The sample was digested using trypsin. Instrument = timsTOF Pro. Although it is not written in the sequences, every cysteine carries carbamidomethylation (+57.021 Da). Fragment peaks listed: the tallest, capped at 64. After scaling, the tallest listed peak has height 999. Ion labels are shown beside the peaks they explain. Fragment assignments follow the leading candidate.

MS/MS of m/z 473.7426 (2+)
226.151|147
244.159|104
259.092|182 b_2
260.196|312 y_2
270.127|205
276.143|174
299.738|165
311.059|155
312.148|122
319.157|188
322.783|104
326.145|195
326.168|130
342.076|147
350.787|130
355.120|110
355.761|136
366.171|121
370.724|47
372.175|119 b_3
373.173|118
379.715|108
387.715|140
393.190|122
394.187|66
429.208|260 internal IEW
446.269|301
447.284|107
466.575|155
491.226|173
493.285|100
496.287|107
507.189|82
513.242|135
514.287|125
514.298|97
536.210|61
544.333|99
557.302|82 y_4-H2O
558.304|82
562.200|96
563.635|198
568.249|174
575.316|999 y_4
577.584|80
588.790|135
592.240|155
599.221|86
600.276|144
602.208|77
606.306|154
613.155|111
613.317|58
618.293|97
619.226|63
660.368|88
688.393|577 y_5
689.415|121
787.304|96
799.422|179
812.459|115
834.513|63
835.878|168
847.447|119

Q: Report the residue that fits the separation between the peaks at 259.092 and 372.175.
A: A difference of 113.083 is observed; it matches leucine or isoleucine (L/I), residue mass 113.084.

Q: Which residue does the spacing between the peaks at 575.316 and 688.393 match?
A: The spacing comes out at 113.077. That corresponds to leucine or isoleucine (L/I), residue mass 113.084.

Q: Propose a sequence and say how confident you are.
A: EEIEWLK (0.85)